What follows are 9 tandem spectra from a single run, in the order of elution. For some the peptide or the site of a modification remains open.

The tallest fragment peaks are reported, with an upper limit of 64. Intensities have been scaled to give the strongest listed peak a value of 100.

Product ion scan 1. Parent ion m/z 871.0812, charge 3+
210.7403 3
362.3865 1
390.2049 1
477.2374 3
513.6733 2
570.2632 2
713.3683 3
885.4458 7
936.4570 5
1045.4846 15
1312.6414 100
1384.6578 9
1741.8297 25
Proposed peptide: LGGGSGGGAAASGADAAAPAVC(+57.02)TAHVSSGAR (0.60) / anything else (0.40)
Measured neutral mass: 2610.222 Da
Ions assigned:
390.2049: y4
477.2374: y5
713.3683: y7
885.4458: y9
1045.4846: y10
1312.6414: y13

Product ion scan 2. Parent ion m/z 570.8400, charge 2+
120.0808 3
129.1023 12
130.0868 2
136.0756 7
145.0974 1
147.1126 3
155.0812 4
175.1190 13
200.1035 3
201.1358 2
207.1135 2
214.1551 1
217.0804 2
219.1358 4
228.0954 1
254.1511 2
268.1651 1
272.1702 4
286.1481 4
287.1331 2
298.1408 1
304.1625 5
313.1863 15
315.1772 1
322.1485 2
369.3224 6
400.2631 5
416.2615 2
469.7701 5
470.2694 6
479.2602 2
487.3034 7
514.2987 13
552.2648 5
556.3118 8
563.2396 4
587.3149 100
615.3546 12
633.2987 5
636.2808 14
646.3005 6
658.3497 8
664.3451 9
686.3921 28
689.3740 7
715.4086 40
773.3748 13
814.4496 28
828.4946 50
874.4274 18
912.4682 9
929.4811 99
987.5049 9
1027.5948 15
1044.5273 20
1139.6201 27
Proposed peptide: IAQLKPLSDR (0.99)
Molecular formula: C50H89N15O15; Calculated mass: 1139.6663 Da; Organism: Chlamydomonas reinhardtii; Measured neutral mass: 1139.665 Da; Stretches of unproven order: A2-Q3, P6-D9
Ions assigned:
175.1190: y1
313.1863: b3
469.7701: y8-H2O(2+)
470.2694: y8-NH3(2+)
514.2987: y9(2+)
587.3149: y5
715.4086: y6
828.4946: y7
1027.5948: y9
Looks chimeric with: VLDQAQALQR/2 at m/z 571.32, with y3 416.2615, y5 615.3546, y6 686.3921, y7 814.4496, y8 929.4811

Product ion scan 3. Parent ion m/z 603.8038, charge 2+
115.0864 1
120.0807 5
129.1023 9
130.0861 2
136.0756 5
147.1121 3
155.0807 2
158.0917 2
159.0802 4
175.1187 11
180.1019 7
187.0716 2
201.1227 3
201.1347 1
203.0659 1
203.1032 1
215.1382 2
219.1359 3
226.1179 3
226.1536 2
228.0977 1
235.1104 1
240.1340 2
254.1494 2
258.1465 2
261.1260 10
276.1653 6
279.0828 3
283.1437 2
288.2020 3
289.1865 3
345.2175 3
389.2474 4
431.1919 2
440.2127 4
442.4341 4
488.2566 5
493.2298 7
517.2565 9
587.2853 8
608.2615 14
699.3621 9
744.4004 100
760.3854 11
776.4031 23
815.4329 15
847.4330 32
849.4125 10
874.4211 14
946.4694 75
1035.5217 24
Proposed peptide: LM(+15.99)MAPGVSASAR (0.90)
Molecular formula: C49H87N15O16S2; Calculated mass: 1205.5897 Da; Organism: Chlamydomonas reinhardtii; Measured neutral mass: 1205.593 Da; Stretches of unproven order: L1-M2, P5-A9, S10-A11
Ions assigned:
155.0807: int(PG)
158.0917: y1-NH3
175.1187: y1
226.1179: int(APG)
240.1340: int(VSA-H2O)
254.1494: int(PGV)
258.1465: int(VSA)
261.1260: b2
279.0828: int(M(+15.99)M)
744.4004: y8
815.4329: y9
874.4211: b9
946.4694: y10

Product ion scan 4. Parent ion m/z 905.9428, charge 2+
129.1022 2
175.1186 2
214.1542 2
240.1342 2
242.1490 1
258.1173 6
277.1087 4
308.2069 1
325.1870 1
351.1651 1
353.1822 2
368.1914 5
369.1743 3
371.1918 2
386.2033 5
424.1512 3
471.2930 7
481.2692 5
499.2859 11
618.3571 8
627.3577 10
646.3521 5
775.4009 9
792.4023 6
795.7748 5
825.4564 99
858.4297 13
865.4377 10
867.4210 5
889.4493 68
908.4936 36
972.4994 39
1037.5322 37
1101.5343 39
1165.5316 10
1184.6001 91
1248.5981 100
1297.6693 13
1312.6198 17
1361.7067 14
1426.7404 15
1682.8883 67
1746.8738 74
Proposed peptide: KEQIFEM(+15.99)PTGGAAIM(+15.99)R (0.90)
Molecular formula: C77H127N21O25S2; Calculated mass: 1809.8753 Da; Organism: Chlamydomonas reinhardtii; Measured neutral mass: 1809.871 Da; Stretches of unproven order: K1-Q3, T9-M15
Ions assigned:
175.1186: y1
240.1342: b2-H2O
368.1914: b3-H2O
369.1743: b3-NH3
386.2033: b3
471.2930: a4
499.2859: b4
618.3571: a5
627.3577: y7-CH4SO
646.3521: b5
775.4009: b6
792.4023: y8
825.4564: y9-CH4SO
858.4297: b7-CH4SO
889.4493: y9
1101.5343: y11-CH4SO
1165.5316: y11
1248.5981: y12-CH4SO

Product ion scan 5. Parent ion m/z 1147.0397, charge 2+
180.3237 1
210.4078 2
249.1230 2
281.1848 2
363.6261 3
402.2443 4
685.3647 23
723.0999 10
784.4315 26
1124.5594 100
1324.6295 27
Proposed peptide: TFVESGYANAEPQDVPAVNER (0.90)
Molecular formula: C99H149N27O36; Calculated mass: 2292.0659 Da; Organism: Chlamydomonas reinhardtii; Measured neutral mass: 2292.065 Da; Stretches of unproven order: T1-F2, V3-N9, A10-E11, P12-D14, P16-R21
Ions assigned:
249.1230: b2
685.3647: y6
784.4315: y7
1124.5594: y10
1324.6295: y12

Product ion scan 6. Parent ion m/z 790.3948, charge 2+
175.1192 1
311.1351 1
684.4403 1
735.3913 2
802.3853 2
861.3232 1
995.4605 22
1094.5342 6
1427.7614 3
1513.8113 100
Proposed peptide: LGDTVVPMYVDQSR (0.60) / anything else (0.40)
Measured neutral mass: 1578.775 Da
Ions assigned:
175.1192: y1
995.4605: y8
1094.5342: y9

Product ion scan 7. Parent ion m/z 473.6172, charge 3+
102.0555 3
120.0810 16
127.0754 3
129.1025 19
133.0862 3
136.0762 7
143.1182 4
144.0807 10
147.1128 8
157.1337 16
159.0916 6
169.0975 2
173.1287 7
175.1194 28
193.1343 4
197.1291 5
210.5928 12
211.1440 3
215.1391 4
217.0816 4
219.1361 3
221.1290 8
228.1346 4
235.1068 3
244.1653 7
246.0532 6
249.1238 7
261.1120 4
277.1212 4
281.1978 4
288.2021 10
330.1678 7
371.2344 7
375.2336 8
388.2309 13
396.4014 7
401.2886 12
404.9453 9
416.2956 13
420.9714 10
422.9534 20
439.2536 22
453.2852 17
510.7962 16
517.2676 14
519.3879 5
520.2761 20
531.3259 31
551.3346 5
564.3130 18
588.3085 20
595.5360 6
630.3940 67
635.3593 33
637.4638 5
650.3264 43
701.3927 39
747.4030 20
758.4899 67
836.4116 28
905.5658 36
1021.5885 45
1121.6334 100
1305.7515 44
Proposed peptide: LAITDFKVDIKR (0.99)
Molecular formula: C65H111N17O18; Calculated mass: 1417.8293 Da; Organism: Chlamydomonas reinhardtii; Measured neutral mass: 1417.830 Da; Stretches of unproven order: A2-I3, I10-K11
Ions assigned:
120.0810: Imm-F
157.1337: a2
175.1194: y1
197.1291: int(IT-H2O)
215.1391: int(IT)
217.0816: int(TD)
330.1678: int(ITD)
371.2344: y6-NH3(2+)
416.2956: y3
453.2852: y7(2+)
510.7962: y8(2+)
531.3259: y4
630.3940: y5
758.4899: y6
905.5658: y7
1121.6334: y9
1305.7515: y11

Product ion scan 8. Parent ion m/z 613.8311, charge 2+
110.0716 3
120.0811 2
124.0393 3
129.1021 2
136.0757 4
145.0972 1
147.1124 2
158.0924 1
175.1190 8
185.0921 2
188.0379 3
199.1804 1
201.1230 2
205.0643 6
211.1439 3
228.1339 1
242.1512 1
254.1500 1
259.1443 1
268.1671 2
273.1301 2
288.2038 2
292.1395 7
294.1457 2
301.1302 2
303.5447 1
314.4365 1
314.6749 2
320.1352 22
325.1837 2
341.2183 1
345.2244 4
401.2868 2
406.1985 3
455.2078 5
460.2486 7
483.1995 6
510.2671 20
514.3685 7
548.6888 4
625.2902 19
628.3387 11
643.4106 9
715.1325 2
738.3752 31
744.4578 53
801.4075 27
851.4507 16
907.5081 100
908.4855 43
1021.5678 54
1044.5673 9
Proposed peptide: (-17.03)-QAHYTEILLR (0.99)
Molecular formula: C56H87N15O16; Calculated mass: 1225.6455 Da; Organism: Chlamydomonas reinhardtii; Measured neutral mass: 1225.648 Da; Stretches of unproven order: Q1-A2
Ions assigned:
110.0716: Imm-H
136.0757: Imm-Y
158.0924: y1-NH3
175.1190: y1
288.2038: y2
292.1395: a3
301.1302: int(HY)
320.1352: b3
401.2868: y3
483.1995: b4
514.3685: y4
643.4106: y5
744.4578: y6
907.5081: y7
1044.5673: y8

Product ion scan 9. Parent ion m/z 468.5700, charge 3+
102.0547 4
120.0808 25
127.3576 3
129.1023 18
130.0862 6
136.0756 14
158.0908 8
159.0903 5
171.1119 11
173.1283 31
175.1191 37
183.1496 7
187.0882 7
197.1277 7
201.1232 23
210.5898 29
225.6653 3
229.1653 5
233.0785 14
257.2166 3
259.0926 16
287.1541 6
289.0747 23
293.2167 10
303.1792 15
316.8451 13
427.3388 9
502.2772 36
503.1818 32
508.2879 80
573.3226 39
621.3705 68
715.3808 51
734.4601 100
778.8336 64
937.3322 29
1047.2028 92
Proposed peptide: SIEEMVAAANAAAR (0.90)
Molecular formula: C57H98N18O21S; Calculated mass: 1402.6875 Da; Organism: Chlamydomonas reinhardtii; Measured neutral mass: 1402.688 Da; Stretches of unproven order: S1-I2, E3-V6, N10-A13
Ions assigned:
102.0547: Imm-E
158.0908: y1-NH3
173.1283: a2
175.1191: y1
201.1232: b2
287.1541: y6(2+)
502.2772: y5
715.3808: y8

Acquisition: The sample was sourced from Chlamydomonas reinhardtii. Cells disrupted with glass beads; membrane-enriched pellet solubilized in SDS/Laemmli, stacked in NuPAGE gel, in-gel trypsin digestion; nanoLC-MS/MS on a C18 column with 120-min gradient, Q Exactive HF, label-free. Conditions of this sample: material: cells, membrane-enriched pellet; treatment: control (UV-B blocked); time: 16 h; medium: High Salt Medium. Proteolysis: trypsin. The experiment used Q Exactive HF as its mass spectrometer.